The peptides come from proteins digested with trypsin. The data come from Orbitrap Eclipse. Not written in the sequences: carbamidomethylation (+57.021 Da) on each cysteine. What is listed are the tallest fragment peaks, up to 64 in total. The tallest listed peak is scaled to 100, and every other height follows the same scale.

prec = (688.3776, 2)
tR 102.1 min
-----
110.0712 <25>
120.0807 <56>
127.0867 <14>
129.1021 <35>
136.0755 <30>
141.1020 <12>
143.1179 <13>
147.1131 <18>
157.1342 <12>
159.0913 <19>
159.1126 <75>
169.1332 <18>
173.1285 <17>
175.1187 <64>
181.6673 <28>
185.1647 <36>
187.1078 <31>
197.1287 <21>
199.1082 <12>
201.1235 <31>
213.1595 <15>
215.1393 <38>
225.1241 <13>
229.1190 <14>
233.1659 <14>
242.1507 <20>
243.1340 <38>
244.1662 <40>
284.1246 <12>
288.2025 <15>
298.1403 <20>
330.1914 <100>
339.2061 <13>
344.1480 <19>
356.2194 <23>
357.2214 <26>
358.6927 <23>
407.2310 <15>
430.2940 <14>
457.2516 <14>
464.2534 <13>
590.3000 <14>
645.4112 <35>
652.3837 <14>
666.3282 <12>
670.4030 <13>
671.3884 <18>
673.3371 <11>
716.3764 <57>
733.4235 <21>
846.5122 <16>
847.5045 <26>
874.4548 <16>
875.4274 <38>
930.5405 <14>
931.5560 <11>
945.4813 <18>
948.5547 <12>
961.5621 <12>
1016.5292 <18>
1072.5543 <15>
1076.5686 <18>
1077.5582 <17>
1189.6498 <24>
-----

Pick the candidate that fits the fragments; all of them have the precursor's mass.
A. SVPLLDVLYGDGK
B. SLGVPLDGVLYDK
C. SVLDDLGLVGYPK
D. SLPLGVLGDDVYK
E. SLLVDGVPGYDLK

C. Compare the matched b and y ions: 3 for A, 2 for B, 9 for C, 2 for D and 2 for E.

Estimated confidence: 99%
Fragment annotation:
- y1-H2O, 129.10
- imm Y, 136.08
- y1, 147.11
- a2, 159.11
- b2, 187.11
- y2, 244.17
- y6-NH3^2, 330.19
- internal LDD, 344.15
- y3, 407.23
- y4, 464.25
- y7, 733.42
- y8, 846.51
- y10, 1076.57
- y11, 1189.65